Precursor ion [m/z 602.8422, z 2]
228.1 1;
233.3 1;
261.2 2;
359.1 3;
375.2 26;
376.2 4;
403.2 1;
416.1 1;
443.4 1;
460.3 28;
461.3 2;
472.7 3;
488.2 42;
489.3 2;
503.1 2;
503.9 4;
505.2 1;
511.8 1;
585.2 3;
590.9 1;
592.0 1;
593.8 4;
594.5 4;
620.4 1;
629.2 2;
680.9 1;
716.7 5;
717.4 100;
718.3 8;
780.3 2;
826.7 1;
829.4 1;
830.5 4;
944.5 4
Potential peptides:
- IFNIPDEK[TMT6plex] (99%)
Modifications: a TMT 6/10/11-plex tag on K8; Calculated mass: 1203.6702 Da; Mass error: -0.3 ppm; Bond coverage: 5 of 7; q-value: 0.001; Order not shown by the fragments: I1-F2, D6-E7
Assignments: y_1+ at 376.2, y_4+ at 717.4, y_5+ at 830.5, y_6+ at 944.5, y_6++ at 472.7, b_2+ at 261.2, b_3+ at 375.2, b_4+ at 488.2, b_5+ at 585.2, b_7+ at 829.4, a_4+ at 460.3, precursor-H2O++ at 593.8, b_4+ 13C at 489.3, y_4+ 13C at 718.3

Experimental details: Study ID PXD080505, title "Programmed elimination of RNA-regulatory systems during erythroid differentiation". The study's record names Homo sapiens and Mus musculus. Recorded for this sample: material: sorted blood reticulocytes; method: TMT multiplexed, SPS-MS3 with FAIMS; fraction: BPRP fraction 03. Peptides were generated by digestion with trypsin. MS2 fragmentation method: CID. Fragment m/z values are accurate only to about 0.5.